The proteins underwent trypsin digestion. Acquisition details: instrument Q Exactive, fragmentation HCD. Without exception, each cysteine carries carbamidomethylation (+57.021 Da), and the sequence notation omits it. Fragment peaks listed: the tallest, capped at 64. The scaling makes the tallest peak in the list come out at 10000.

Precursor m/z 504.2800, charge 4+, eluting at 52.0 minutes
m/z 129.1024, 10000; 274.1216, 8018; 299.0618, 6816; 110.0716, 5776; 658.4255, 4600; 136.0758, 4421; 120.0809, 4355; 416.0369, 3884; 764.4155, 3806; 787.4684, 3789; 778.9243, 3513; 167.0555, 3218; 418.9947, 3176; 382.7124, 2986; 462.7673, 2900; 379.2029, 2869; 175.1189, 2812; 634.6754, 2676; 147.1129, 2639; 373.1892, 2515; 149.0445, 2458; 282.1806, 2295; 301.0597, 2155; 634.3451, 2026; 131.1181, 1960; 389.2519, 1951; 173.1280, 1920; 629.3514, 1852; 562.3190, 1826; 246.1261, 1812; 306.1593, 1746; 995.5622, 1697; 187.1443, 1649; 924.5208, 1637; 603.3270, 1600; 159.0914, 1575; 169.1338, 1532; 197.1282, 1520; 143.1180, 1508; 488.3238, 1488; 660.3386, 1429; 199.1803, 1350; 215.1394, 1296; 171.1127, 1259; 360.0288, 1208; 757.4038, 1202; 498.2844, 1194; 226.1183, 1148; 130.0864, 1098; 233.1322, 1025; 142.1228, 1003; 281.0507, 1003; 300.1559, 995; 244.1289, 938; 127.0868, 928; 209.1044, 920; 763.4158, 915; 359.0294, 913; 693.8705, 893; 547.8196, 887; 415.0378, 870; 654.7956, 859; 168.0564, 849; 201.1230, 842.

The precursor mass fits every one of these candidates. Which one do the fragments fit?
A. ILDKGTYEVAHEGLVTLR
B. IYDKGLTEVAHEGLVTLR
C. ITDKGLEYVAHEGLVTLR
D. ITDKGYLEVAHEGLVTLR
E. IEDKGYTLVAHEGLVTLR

Option C.

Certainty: 0.99
What each peak is: 110.07 imm. H, 658.43 y6, 136.08 imm. Y, 787.47 y7, 778.92 y14(2+), 462.77 y8(2+), 379.20 b7(2+), 175.12 y1, 634.68 y17(3+) iso1, 634.35 y17(3+), 389.25 y3, 629.35 y11(2+), 562.32 y15(3+), 995.56 y9, 187.14 a2, 924.52 y8, 197.13 b2-18, 488.32 y4, 215.14 b2, 757.40 b7, 498.28 y9(2+), 300.16 int(GLE), 693.87 y12(2+), 547.82 y10(2+)